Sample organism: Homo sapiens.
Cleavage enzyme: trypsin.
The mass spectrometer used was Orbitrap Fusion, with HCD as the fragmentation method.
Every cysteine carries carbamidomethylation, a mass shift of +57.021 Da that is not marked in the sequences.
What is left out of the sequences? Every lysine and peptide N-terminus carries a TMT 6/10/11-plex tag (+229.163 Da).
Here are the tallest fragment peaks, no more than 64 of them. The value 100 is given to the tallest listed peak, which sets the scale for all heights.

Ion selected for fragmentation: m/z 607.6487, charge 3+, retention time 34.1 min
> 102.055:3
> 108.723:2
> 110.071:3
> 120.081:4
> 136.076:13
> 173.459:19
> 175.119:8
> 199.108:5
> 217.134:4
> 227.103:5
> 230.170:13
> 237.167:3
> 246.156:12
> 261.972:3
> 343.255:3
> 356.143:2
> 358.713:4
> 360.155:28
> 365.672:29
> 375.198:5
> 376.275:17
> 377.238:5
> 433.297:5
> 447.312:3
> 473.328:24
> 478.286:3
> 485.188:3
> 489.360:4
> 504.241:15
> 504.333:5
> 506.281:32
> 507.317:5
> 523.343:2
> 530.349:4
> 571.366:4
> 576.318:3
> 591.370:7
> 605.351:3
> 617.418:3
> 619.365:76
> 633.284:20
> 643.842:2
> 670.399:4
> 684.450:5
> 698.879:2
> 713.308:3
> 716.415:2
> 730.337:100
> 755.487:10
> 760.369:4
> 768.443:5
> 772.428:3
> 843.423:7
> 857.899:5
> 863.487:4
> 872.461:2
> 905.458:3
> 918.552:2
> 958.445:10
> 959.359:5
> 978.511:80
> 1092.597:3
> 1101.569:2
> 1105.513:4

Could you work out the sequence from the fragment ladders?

Precursor neutral mass is 1819.924 Da (m/z 607.6487, charge state 3+).

The y ladder begins at 19.018 (water plus a proton) and is read from the C-terminus:
y1 175.119: +156.101 = R
y2 246.156: +71.037 = A
y3 375.198: +129.042 = E
y4 504.241: +129.043 = E
y5 633.284: +129.043 = E
y6 730.337: +97.053 = P
y7 843.423: +113.086 = L/I
y8 958.445: +115.022 = D
y9 1105.513: +147.068 = F
Gap from the last y ion to MH+: 715.42 = an open gap

b series, read from the N-terminus, starting from a proton (1.007):
b1 377.238: +376.231 = F with the terminal +229.16
b2 506.281: +129.043 = E
b3 619.365: +113.084 = L/I
b4 716.415: +97.050 = P
b5 863.487: +147.072 = F
b6 978.511: +115.024 = D

The peptide matched here is FELPFDIPEEEAR; its mass is calculated as 1819.920 Da. Caveat: nothing in these steps tells L from I.

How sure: 99%
Peak assignments: {"102.055": "imm E", "120.081": "imm F", "175.119": "y1", "199.108": "internal PE-28", "227.103": "internal PE", "230.170": "whole tag", "246.156": "y2", "356.143": "internal PEE", "360.155": "internal PFD", "365.672": "y6^2", "375.198": "y3", "377.238": "b1", "478.286": "a2", "485.188": "internal PEEE", "504.241": "y4", "506.281": "b2", "591.370": "a3", "619.365": "b3", "633.284": "y5", "713.308": "y6-17", "716.415": "b4", "730.337": "y6", "843.423": "y7", "863.487": "b5", "958.445": "y8", "978.511": "b6", "1105.513": "y9"}